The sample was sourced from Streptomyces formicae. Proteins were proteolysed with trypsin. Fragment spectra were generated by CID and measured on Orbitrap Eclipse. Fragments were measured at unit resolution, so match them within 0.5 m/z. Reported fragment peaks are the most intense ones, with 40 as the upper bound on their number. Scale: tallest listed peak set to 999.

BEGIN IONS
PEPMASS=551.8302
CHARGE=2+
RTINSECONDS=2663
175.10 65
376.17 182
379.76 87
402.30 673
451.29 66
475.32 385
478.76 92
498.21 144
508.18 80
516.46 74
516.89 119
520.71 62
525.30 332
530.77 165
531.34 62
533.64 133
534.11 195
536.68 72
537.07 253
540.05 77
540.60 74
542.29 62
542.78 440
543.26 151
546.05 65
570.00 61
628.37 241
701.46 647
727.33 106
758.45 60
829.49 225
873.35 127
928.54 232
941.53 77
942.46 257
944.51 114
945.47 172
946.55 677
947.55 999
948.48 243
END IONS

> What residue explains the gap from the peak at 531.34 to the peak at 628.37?
The peaks are 97.03 apart, matching proline (P) with residue mass 97.05.

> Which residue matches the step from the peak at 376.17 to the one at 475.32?
Peak-to-peak difference 99.15; matches valine (V), residue mass 99.07.

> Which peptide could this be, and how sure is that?
[TMTpro]-AVPEGAVR
Estimated confidence: high, 99%

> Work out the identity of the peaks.
- 175.10: y1
- 376.17: b1
- 402.30: y4
- 475.32: b2
- 531.34: y5
- 542.78: parent-H2O²⁺
- 628.37: y6
- 701.46: b4
- 727.33: y7
- 758.45: b5
- 829.49: b6
- 928.54: b7

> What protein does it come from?
Adenylate cyclase (KY5_2720c, A0A291Q860), residues 220 to 227.

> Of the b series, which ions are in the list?
b1, b2, b4, b5, b6 and b7.